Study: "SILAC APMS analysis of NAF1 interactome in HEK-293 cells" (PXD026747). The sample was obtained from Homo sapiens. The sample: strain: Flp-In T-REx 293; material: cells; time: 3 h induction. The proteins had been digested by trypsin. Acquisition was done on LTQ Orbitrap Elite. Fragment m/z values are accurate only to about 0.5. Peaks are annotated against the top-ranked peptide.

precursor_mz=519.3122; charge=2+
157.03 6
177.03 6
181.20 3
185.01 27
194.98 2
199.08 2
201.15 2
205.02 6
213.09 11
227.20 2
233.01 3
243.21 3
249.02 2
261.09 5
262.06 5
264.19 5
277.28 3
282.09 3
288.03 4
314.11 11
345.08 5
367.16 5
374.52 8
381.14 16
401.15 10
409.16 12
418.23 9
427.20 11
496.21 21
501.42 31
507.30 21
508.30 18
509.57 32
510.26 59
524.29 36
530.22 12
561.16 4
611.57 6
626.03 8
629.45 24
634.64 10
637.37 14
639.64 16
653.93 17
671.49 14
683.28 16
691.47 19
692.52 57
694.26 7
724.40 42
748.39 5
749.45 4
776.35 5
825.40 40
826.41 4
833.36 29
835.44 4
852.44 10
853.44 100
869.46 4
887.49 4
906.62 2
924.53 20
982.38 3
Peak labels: 157.03 a2, 185.01 b2, 264.19 y2, 314.11 b3, 401.15 b4, 409.16 y3-H2O, 418.23 y7-H2O^2, 427.20 y3, 496.21 b5-H2O, 507.30 y4-NH3, 510.26 prec-H2O^2, 524.29 y4, 637.37 y5, 724.40 y6, 835.44 y7-H2O, 853.44 y7, 869.46 b8-H2O, 887.49 b8, 924.53 y8
Proposed peptide: IAESIPYLK[+4.0251], very strong, 99%
Modifications: a SILAC label on K9; Molecular formula: C49H76[2H]4N10O14; Mass error: -0.8 ppm; Backbone bonds with an ion: 8 of 8; From protein: Aspartyl/asparaginyl beta-hydroxylase (ASPH, Q12797); Residues: 504-512; Neutral mass: 1036.610 Da; Order taken from the database: none